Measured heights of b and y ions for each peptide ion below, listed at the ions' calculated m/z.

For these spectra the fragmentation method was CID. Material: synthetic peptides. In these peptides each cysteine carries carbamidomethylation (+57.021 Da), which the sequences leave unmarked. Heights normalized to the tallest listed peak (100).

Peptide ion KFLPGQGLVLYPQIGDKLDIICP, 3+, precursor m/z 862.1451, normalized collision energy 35
(272.168 1) <b5++>
(276.101 26) <y2>
(276.171 26) <b2>
(336.197 2) <b6++>
(389.185 9) <y3>
(389.255 9) <b3>
(421.250 1) <b8++>
(486.307 5) <b4>
(487.255 5) <y8++>
(502.269 6) <y4>
(527.326 3) <b10++>
(543.329 4) <b5>
(572.308 9) <y10++>
(617.296 8) <y5>
(636.337 7) <y11++>
(657.384 8) <b12++>
(671.388 7) <b6>
(684.863 20) <y12++>
(721.414 17) <b13++>
(728.409 21) <b7>
(730.380 14) <y6>
(766.395 21) <y13++>
(822.937 16) <y14++>
(872.471 6) <y15++>
(928.027 5) <b17++>
(929.013 5) <y16++>
(940.561 20) <b9>
(957.524 4) <y17++>
(973.502 5) <y8>
(984.569 6) <b18++>
(1021.553 2) <y18++>
(1030.524 11) <y9>
(1042.083 21) <b19++>
(1053.646 13) <b10>
(1098.625 99) <b20++>
(1143.608 6) <y10>
(1216.709 18) <b11>
(1228.667 11) <y22++>
(1235.182 100) <b22++>
(1271.666 4) <y11>
(1313.762 3) <b12>
(1368.719 6) <y12>
(1441.820 2) <b13>
(1531.782 1) <y13>
(1554.904 1) <b14>
(1644.867 1) <y14>
(1726.953 1) <b16>
(1743.935 1) <y15>
(1855.048 1) <b17>

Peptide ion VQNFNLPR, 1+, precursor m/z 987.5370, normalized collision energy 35
(342.177 9) <b3>
(385.256 16) <y3>
(489.246 51) <b4>
(499.299 20) <y4>
(603.289 18) <b5>
(646.367 30) <y5>
(716.373 100) <b6>
(760.410 28) <y6>
(813.425 8) <b7>
(888.469 4) <y7>

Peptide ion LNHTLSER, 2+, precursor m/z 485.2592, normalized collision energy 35
(175.119 27) <y1>
(228.134 7) <b2>
(290.166 1) <b5++>
(303.166 1) <y5++>
(304.162 3) <y2>
(365.193 17) <b3>
(371.696 100) <y6++>
(391.194 13) <y3>
(398.203 1) <b7++>
(428.717 24) <y7++>
(466.241 11) <b4>
(504.278 19) <y4>
(579.325 6) <b5>
(605.325 40) <y5>
(666.357 2) <b6>
(742.384 27) <y6>
(795.400 24) <b7>
(856.427 1) <y7>

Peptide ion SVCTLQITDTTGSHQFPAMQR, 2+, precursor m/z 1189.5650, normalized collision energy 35
(347.138 1) <b3>
(434.218 4) <y3>
(448.186 2) <b4>
(505.255 4) <y4>
(561.270 5) <b5>
(602.308 92) <y5>
(630.301 1) <y11++>
(680.825 1) <y12++>
(689.329 6) <b6>
(738.338 1) <y13++>
(749.376 73) <y6>
(788.862 2) <y14++>
(802.413 15) <b7>
(815.380 1) <b15++>
(845.404 5) <y15++>
(877.435 44) <y7>
(903.460 4) <b8>
(909.434 10) <y16++>
(937.441 1) <b17++>
(965.976 14) <y17++>
(972.960 1) <b18++>
(1014.494 47) <y8>
(1016.499 21) <y18++>
(1018.487 7) <b9>
(1038.480 1) <b19++>
(1101.526 21) <y9>
(1102.509 8) <b20++>
(1119.535 5) <b10>
(1146.049 10) <y20++>
(1158.547 61) <y10>
(1220.583 1) <b11>
(1259.595 34) <y11>
(1277.604 2) <b12>
(1360.643 99) <y12>
(1364.636 3) <b13>
(1475.670 37) <y13>
(1501.695 19) <b14>
(1576.717 100) <y14>
(1629.754 47) <b15>
(1689.801 36) <y15>
(1776.822 79) <b16>
(1817.860 14) <y16>
(1873.875 3) <b17>
(1930.944 3) <y17>
(1944.912 6) <b18>

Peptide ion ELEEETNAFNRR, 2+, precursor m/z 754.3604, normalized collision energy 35
(243.134 4) <b2>
(331.220 2) <y2>
(372.177 3) <b3>
(389.209 2) <y6++>
(439.733 42) <y7++>
(445.263 3) <y3>
(501.219 4) <b4>
(504.254 56) <y8++>
(568.776 88) <y9++>
(592.331 2) <y4>
(630.262 2) <b5>
(633.297 11) <y10++>
(663.369 8) <y5>
(667.305 3) <b11++>
(689.839 100) <y11++>
(731.309 4) <b6>
(777.411 2) <y6>
(845.352 2) <b7>
(878.459 8) <y7>
(916.389 3) <b8>
(1007.502 1) <y8>
(1063.458 1) <b9>
(1136.544 1) <y9>
(1265.587 1) <y10>
(1333.602 18) <b11>
(1378.671 1) <y11>

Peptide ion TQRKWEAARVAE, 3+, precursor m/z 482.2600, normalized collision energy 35
(148.060 5) <y1>
(219.098 3) <y2>
(230.114 4) <b2>
(237.637 1) <y4++>
(257.658 4) <b4++>
(273.156 1) <y5++>
(308.674 1) <y6++>
(318.166 2) <y3>
(350.698 49) <b5++>
(373.196 1) <y7++>
(386.215 7) <b3>
(415.219 40) <b6++>
(450.738 13) <b7++>
(466.235 7) <y8++>
(474.267 4) <y4>
(486.257 1) <b8++>
(514.310 40) <b4>
(530.283 4) <y9++>
(545.304 35) <y5>
(564.307 9) <b9++>
(608.333 23) <y10++>
(613.841 9) <b10++>
(616.341 100) <y6>
(649.360 47) <b11++>
(672.363 10) <y11++>
(700.389 5) <b5>
(745.384 43) <y7>
(829.432 1) <b6>
(900.469 1) <b7>
(931.463 7) <y8>
(971.506 1) <b8>
(1059.558 1) <y9>

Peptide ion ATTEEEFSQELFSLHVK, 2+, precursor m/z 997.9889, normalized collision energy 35
(383.240 22) <y3>
(403.182 2) <b4>
(496.324 25) <y4>
(532.225 6) <b5>
(583.356 70) <y5>
(661.268 9) <b6>
(730.425 86) <y6>
(732.380 7) <y12++>
(796.901 14) <y13++>
(808.336 23) <b7>
(843.509 49) <y7>
(861.423 18) <y14++>
(875.402 6) <b15++>
(895.368 11) <b8>
(911.947 57) <y15++>
(924.936 20) <b16++>
(962.470 22) <y16++>
(972.551 60) <y8>
(1023.427 8) <b9>
(1100.610 40) <y9>
(1152.469 28) <b10>
(1187.642 100) <y10>
(1265.553 24) <b11>
(1334.710 81) <y11>
(1412.622 20) <b12>
(1463.753 31) <y12>
(1499.654 7) <b13>
(1592.796 18) <y13>
(1612.738 3) <b14>
(1721.838 5) <y14>
(1749.797 24) <b15>
(1848.865 14) <b16>

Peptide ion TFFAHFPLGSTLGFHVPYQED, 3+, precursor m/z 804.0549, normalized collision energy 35
(249.123 1) <b2>
(263.087 10) <y2>
(302.648 1) <b5++>
(391.146 7) <y3>
(396.192 1) <b3>
(467.229 1) <b4>
(481.250 2) <b8++>
(509.761 1) <b9++>
(517.733 1) <y8++>
(546.243 3) <y9++>
(553.277 2) <b10++>
(554.209 4) <y4>
(602.785 3) <y10++>
(603.801 14) <b11++>
(604.288 14) <b5>
(651.262 100) <y5>
(653.309 3) <y11++>
(660.343 38) <b12++>
(688.854 19) <b13++>
(696.825 1) <y12++>
(725.336 3) <y13++>
(750.330 18) <y6>
(751.356 7) <b6>
(762.388 19) <b14++>
(781.878 1) <y14++>
(830.917 24) <b15++>
(848.409 1) <b7>
(887.389 11) <y7>
(903.938 1) <y16++>
(961.493 4) <b8>
(972.468 1) <y17++>
(1018.515 5) <b9>
(1034.458 13) <y8>
(1081.521 12) <y19++>
(1091.479 33) <y9>
(1105.547 3) <b10>
(1204.563 4) <y10>
(1206.594 6) <b11>
(1305.611 1) <y11>
(1319.678 3) <b12>
(1376.700 1) <b13>
(1449.664 1) <y13>
(1659.801 1) <y15>
(1660.827 1) <b15>
(1759.896 1) <b16>